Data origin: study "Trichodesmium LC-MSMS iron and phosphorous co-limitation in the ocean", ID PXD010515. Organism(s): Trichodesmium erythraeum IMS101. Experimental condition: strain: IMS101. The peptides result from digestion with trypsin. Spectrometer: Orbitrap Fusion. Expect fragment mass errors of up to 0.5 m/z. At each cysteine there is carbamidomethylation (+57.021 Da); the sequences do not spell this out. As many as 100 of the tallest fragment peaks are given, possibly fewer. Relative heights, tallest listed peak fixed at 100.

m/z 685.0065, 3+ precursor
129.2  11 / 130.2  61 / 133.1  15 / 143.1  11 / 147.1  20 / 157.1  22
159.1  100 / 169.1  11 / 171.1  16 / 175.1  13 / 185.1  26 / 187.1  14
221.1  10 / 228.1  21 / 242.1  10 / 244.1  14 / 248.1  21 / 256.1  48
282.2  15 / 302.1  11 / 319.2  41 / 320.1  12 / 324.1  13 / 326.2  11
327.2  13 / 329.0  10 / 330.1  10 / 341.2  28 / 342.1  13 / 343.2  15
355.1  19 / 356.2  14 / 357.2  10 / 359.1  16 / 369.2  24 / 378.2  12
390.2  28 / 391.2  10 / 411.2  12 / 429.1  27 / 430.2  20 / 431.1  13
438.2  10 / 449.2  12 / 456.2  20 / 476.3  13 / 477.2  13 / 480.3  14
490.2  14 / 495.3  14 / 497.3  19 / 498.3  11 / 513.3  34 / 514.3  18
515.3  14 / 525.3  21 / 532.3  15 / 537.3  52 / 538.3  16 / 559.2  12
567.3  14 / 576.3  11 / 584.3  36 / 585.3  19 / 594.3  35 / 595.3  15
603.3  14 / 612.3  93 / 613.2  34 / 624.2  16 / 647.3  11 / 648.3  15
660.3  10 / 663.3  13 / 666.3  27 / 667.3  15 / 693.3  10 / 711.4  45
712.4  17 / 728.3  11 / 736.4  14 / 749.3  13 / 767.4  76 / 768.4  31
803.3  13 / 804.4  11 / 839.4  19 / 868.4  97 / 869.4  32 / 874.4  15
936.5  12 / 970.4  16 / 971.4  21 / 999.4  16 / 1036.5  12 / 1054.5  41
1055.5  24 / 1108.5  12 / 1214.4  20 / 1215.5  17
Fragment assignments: 147.1 [y1], 248.1 [y2], 319.2 [y3], 390.2 [y4], 537.3 [y5], 666.3 [y6], 767.4 [y7], 868.4 [y8], 1054.5 [y9], 1214.4 [y10], 256.1 [b3], 369.2 [b4], 456.2 [b5], 513.3 [b6], 612.3 [b7], 711.4 [b8], 839.4 [b9], 999.4 [b10], 648.3 [y6-H2O], 438.2 [b5-H2O], 495.3 [b6-H2O], 594.3 [b7-H2O], 693.3 [b8-H2O], 157.1 [a2], 228.1 [a3], 341.2 [a4], 584.3 [b11-H2O++ or a7], 159.1 [imm(W)], 391.2 [y4 isotope], 538.3 [y5 isotope], 595.3 [b7-H2O isotope], 613.2 [b7 isotope], 667.3 [y6 isotope], 712.4 [b8 isotope], 768.4 [y7 isotope], 869.4 [y8 isotope], 1055.5 [y9 isotope], 1215.5 [y10 isotope]
First choice: SPALSGVVQCWTTEFAATK
Probability correct: 0.99
Lower-ranked matches: nothing close
Mods: only the fixed ones; Elemental formula: C91H141N23O29S; Monoisotopic mass: 2051.9986 Da; Precursor mass error: -0.5 ppm; Share of listed intensity explained: 57%; Cleavages seen: 16 of 18; Protein: Beta-ketoacyl synthase (Tery_3819, Q10Y11); Position in protein: 1686-1704; Taxon: Trichodesmium erythraeum; Precursor neutral mass: 2051.998 Da